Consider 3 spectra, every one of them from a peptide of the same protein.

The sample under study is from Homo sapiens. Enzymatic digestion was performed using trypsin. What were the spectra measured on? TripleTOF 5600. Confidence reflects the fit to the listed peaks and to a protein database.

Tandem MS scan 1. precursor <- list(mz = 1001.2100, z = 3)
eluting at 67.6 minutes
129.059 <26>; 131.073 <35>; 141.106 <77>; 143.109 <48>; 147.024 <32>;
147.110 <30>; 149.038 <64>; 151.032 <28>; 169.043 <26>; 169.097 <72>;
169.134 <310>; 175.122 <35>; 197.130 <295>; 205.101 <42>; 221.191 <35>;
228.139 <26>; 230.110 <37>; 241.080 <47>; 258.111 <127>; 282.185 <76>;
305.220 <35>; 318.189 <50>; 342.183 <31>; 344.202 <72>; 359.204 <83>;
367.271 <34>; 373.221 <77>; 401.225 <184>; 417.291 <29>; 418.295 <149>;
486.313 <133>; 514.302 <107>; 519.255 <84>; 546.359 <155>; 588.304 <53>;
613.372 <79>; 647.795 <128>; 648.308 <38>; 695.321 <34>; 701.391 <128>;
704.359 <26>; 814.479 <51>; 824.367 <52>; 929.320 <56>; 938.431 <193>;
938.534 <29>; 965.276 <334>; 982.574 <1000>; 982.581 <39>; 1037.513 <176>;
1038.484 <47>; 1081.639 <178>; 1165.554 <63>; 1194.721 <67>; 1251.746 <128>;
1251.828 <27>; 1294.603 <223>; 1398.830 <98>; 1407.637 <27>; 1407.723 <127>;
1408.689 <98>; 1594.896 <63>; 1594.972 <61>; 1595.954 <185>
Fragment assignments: 175.122 y1 +R | 359.204 y3 +PS | 588.304 y5 +QT | 701.391 y6 +I | 814.479 y7 +I | 982.574 y9 +PA | 1081.639 y10 +V | 1194.721 y11 +I | 1251.746 y12 +G | 1398.830 y13 +F | 418.295 b1 +[+304.2054]-L | 546.359 b2 +Q | 938.431 b5 +C[+45.9877]EN | 1037.513 b6 +V | 1165.554 b7 +Q | 1294.603 b8 +E | 342.183 y3-NH3 | 169.097 PA internal | 169.134 PV-CO internal | 197.130 PV internal | 258.111 QE internal | 514.302 PVFGI internal | 613.372 PVFGIV internal
Call: [+304.2054]-LQC[+45.9877]ENVQEIPVFGIVPAIIQTPSR (almost certain)

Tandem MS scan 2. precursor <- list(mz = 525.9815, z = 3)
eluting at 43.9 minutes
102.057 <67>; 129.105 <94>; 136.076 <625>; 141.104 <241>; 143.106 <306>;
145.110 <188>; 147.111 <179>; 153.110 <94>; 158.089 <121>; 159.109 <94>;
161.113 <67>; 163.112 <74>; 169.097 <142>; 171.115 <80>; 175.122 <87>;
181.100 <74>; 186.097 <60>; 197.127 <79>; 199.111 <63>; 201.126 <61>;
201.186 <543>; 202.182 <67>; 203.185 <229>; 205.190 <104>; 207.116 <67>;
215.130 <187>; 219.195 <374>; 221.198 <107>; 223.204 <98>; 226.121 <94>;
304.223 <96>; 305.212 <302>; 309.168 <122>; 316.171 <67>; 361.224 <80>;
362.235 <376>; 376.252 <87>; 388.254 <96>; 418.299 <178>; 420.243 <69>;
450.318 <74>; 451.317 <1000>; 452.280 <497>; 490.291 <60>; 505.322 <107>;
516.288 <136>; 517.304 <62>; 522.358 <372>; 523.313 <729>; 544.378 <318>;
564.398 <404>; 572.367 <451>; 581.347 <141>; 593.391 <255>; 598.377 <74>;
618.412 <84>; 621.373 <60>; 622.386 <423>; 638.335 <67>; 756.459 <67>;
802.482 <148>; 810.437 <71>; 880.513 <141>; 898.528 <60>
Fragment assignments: 451.317 y1 +K[+304.2054] | 522.358 y2 +A | 593.391 y3 +A | 756.459 y4 +Y | 452.280 b1 +[+304.2054]-F | 523.313 b2 +A | 622.386 b3 +V | 802.482 b5-H2O | 136.076 Y immonium | 305.212 cleaved tag
Call: [+304.2054]-FAVPTYAAK[+304.2054] (almost certain)

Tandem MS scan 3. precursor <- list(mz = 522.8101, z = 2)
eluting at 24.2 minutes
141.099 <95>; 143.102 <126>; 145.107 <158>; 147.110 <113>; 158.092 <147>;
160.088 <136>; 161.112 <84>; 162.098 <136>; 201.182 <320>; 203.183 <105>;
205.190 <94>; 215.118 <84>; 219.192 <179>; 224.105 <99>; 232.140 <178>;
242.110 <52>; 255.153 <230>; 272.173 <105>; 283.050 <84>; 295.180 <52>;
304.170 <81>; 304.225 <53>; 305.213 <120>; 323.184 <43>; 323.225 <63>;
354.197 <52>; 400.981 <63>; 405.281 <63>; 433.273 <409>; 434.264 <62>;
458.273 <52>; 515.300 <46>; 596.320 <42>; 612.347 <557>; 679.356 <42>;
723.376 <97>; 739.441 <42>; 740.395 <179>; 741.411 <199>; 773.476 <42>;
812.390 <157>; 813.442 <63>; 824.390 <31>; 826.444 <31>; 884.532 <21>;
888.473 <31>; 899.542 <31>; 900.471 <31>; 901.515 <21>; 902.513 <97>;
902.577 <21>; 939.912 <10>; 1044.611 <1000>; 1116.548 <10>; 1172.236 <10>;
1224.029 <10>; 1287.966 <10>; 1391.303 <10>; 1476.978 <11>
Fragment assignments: 272.173 y2 +PR | 458.273 y4 +SV | 515.300 y5 +G | 612.347 y6 +P | 433.273 b1 +[+304.2054]-Q | 158.092 y1-NH3 | 405.281 a1 | 1044.611 prec | 305.213 cleaved tag
Call: [+304.2054]-QPGSVPR (almost certain)

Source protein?
Disintegrin and metalloproteinase domain-containing protein 9 (ADAM9, Q13443).

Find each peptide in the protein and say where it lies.
LQCENVQEIPVFGIVPAIIQTPSR (573-596), QPGSVPR (749-755), FAVPTYAAK (773-781).

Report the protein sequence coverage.
40 of 819 amino acid residues (5%).